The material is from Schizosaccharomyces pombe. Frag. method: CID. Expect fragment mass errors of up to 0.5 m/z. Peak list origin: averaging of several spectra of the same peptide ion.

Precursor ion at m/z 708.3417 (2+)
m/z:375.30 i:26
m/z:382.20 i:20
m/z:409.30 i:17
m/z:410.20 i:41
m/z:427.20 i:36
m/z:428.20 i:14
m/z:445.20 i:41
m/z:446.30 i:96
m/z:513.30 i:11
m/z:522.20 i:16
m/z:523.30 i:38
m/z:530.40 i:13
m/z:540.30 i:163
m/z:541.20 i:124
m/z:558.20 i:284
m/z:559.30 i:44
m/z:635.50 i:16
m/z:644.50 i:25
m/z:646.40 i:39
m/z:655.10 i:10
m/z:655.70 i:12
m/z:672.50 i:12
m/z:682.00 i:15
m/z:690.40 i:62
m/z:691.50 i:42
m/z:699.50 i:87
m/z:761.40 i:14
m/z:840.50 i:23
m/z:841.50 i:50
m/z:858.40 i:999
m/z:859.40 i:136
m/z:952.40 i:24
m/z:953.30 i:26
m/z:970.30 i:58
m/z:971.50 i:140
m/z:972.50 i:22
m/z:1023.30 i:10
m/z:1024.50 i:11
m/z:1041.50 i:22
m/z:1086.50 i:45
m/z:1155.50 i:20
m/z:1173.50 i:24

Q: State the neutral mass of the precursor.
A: The calculation (m/z − 1.00728) × 2 returns 1414.669 Da.

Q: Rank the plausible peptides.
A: GANSDIPDSIANNK
Probability correct: 99%

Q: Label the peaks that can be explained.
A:
375.30	y3
427.20	b5-H2O
445.20	b5
446.30	y4
540.30	b6-H2O
558.20	b6
644.50	y12^2+
646.40	y6
699.50	precursor-H2O^2+
841.50	y8-NH3
858.40	y8
859.40	y8 isotope
952.40	b10-H2O
970.30	b10
971.50	y9
972.50	y9 isotope
1041.50	b11
1086.50	y10
1173.50	y11

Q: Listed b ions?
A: b5, b6, b10 and b11.

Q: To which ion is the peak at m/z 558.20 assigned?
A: m/z 558.20 is assigned as b6, that is, the first 6 residues (GANSDI), charge 1+.

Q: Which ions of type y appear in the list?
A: y3, y4, y6, y8, y9, y10, y11 and y12.